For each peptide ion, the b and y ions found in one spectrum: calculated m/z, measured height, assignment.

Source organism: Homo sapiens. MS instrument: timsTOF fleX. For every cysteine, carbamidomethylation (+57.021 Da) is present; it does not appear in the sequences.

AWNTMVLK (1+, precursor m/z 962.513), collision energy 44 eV
473.214 38 b4
490.306 85 y4
604.255 44 b5
703.323 63 b6
816.407 69 b7
891.476 100 y7

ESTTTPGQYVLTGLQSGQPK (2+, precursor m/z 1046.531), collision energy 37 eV
419.177 99 b4
520.225 100 b5
757.420 48 y7
915.489 53 y9
965.421 46 b9
1028.573 44 y10
1064.490 69 b10

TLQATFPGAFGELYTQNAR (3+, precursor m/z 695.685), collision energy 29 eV
343.198 27 b3
360.199 10 y3
376.688 22 y6^2+
414.235 21 b4
433.230 20 y7^2+
488.258 33 y4
515.282 21 b5
526.262 15 y9^2+
589.305 83 y5
599.796 14 y10^2+
635.315 28 y11^2+
662.351 21 b6
712.352 47 y13^2+
752.369 100 y6
759.404 13 b7
785.886 27 y14^2+
816.425 26 b8
836.410 15 y15^2+
865.453 19 y7
871.928 5 y16^2+
887.462 22 b9
935.958 19 y17^2+
992.500 12 y18^2+
994.495 17 y8
1034.531 25 b10
1051.517 26 y9
1091.552 16 b11
1198.585 13 y10
1220.595 3 b12
1326.644 25 y12

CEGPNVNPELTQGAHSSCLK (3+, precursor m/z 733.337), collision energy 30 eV
347.102 69 b3
714.351 52 y13^2+
771.372 65 y14^2+
820.907 62 y15^2+
846.376 91 b16^2+
926.455 100 y17^2+
954.965 78 y18^2+
987.468 10 y9

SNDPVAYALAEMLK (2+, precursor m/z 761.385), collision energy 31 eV
317.109 37 b3
391.237 25 y3
414.162 69 b4
513.230 49 b5
520.280 41 y4
584.267 100 b6
591.317 59 y5
704.401 64 y6
747.331 43 b7
775.438 60 y7
818.368 27 b8
931.452 7 b9
938.502 58 y8
1002.489 20 b10
1009.539 53 y9
1108.607 54 y10
1131.532 43 b11
1205.660 47 y11
1320.687 30 y12

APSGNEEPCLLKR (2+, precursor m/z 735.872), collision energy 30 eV
303.214 84 y2
313.151 100 b4
529.382 78 y4
556.236 73 b6
685.279 96 b7
786.465 64 y6
915.508 13 y7
1044.551 26 y8
1158.594 32 y9
1215.615 69 y10
1302.647 68 y11

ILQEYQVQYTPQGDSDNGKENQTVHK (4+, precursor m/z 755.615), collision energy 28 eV
355.234 64 b3
428.220 50 y7^2+
484.277 38 b4
484.288 30 y4
577.799 36 y10^2+
647.340 28 b5
764.853 40 y14^2+
775.398 53 b6
828.882 33 y15^2+
855.432 28 y7
874.467 21 b7
877.409 100 y16^2+
927.932 31 y17^2+
1002.525 32 b8
1009.464 25 y18^2+
1040.548 12 y9
1073.493 42 y19^2+
1123.028 19 y20^2+
1165.589 32 b9
1266.636 21 b10

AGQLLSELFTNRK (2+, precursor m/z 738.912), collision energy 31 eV
257.124 90 b3
370.208 93 b4
483.293 100 b5
518.305 90 y4
665.373 80 y5
699.367 79 b7
778.457 62 y6
812.451 69 b8
907.500 97 y7
994.532 72 y8

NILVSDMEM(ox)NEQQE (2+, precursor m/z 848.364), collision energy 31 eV
341.218 100 b3
440.287 42 b4
642.346 63 b6
647.263 70 y5
773.386 47 b7
794.299 54 y6
902.429 37 b8
1049.464 63 b9
1169.409 10 y9
1256.441 49 y10
1292.550 32 b11

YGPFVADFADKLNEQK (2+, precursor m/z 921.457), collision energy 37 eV
404.214 81 y3
518.257 12 y4
564.282 100 b5
635.319 80 b6
750.346 63 b7
759.436 47 y6
945.500 97 y8
1083.478 36 b10
1092.568 36 y9
1207.595 80 y10
1278.632 35 y11

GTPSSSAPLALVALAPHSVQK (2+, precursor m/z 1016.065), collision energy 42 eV
343.161 100 b4
588.262 60 b7
695.383 72 y6
766.421 51 y7
798.399 40 b9
869.436 14 b10
879.505 56 y8
950.542 29 y9
982.520 28 b11
1049.610 48 y10
1081.589 37 b12
1152.626 39 b13
1162.694 19 y11
1265.710 11 b14
1336.747 63 b15
1443.868 66 y14
1514.905 35 y15

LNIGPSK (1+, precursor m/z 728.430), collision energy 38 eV
331.198 100 y3
341.218 28 b3
388.219 20 y4
398.240 45 b4
501.303 52 y5
582.325 38 b6
615.346 34 y6